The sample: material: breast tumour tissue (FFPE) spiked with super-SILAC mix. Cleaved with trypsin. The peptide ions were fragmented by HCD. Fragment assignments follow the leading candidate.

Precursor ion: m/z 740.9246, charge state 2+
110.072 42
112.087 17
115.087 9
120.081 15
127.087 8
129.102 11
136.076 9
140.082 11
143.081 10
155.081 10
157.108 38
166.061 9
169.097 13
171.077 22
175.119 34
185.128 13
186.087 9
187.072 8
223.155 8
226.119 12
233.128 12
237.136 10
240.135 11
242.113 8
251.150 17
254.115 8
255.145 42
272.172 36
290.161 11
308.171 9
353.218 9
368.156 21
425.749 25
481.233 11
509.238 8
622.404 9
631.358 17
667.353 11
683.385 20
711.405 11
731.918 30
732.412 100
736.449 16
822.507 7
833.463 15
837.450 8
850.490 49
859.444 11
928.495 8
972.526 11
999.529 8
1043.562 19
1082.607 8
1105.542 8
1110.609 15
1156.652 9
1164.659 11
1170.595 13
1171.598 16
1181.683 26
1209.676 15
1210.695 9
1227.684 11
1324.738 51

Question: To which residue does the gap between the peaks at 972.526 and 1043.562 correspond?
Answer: Peak-to-peak difference 71.036; matches alanine (A), residue mass 71.037.

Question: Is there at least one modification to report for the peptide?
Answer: No, there is none to report.

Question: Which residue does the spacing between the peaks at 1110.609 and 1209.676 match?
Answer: The gap amounts to 99.067; the matching residue is valine (V) at residue mass 99.068.

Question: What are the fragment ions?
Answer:
immonium R-NH3	112.087
immonium Y	136.076
y1-H2O	157.108
internal PA	169.097
y1	175.119
internal AI	185.128
b2-NH3	237.136
y2-NH3	255.145
y2	272.172
b3-NH3	308.171
internal PAIA	353.218
b8^2	425.749
b6	622.404
y5	631.358
precursor-H2O^2	731.918
precursor-NH3^2	732.412
b7	736.449
b8-NH3	833.463
b8	850.490
y7	859.444
y8	972.526
y9	1043.562
a10	1082.607
b10	1110.609
y10	1156.652
a11	1181.683
b11	1209.676
y11	1227.684
y12	1324.738

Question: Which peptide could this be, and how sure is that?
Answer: RPAIAINNPYVPR
Est. probability: 99%
Alternative assignments: nothing close

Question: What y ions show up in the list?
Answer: y1, y2, y5, y7, y8, y9, y10, y11 and y12.

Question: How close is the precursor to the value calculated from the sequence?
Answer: Error in ppm: +2.4 (calculated m/z 740.9228).

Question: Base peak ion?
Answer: Identity of m/z 732.412: precursor-NH3^2 - the whole peptide after loss of ammonia.